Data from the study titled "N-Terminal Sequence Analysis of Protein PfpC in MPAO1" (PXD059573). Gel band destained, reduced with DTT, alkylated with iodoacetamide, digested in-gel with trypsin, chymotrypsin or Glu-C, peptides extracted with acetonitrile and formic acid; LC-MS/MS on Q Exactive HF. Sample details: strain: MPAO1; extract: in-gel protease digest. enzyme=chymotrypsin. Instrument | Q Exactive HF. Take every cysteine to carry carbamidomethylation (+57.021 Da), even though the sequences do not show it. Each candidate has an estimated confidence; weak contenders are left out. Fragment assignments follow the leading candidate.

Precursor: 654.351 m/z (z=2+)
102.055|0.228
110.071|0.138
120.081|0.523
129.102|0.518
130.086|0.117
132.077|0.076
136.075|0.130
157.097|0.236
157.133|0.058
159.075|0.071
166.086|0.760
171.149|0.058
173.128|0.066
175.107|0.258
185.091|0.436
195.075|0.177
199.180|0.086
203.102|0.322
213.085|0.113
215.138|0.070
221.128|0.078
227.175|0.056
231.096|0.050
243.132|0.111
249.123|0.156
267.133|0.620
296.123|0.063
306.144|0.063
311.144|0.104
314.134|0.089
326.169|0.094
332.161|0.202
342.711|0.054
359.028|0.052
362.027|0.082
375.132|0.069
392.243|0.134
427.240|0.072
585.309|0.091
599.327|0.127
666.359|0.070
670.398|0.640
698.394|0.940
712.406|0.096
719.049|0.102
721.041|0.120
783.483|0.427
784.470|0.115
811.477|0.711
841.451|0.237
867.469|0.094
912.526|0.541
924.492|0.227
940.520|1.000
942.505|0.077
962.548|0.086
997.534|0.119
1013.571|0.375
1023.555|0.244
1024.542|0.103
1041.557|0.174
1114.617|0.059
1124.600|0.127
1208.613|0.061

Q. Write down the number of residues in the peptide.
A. 13 amino acid residues.

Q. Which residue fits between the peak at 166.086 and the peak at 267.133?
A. The interval measures 101.047 and matches threonine (T), residue mass 101.048.

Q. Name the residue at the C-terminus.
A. Phenylalanine, written F.

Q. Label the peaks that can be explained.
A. 102.055 imm. E, 120.081 imm. F, 129.102 a2, 157.097 b2, 159.075 TG internal, 166.086 y1, 175.107 TT-CO internal, 185.091 TT-H2O internal, 199.180 II-CO internal, 203.102 TT internal, 213.085 ET-H2O internal, 215.138 IE-CO internal, 227.175 II internal, 231.096 ET internal, 243.132 IE internal, 249.123 y2-H2O, 267.133 y2, 427.240 b5, 585.309 b7, 670.398 a8, 698.394 b8, 783.483 a9, 811.477 b9, 912.526 a10, 940.520 b10, 1013.571 a11, 1023.555 b11-H2O, 1024.542 b11-NH3, 1041.557 b11, 1124.600 b12-H2O

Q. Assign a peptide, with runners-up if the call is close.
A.
1) VGGGRTGIIETTF, high, 99%

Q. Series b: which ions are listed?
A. b2, b5, b7, b8, b9, b10 and b11.

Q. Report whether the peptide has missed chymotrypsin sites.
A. It has none.

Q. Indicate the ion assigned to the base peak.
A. The peak at m/z 940.520 comes from b10, that is, the first 10 residues (VGGGRTGIIE), charge 1+.

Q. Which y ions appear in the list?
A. y1 and y2.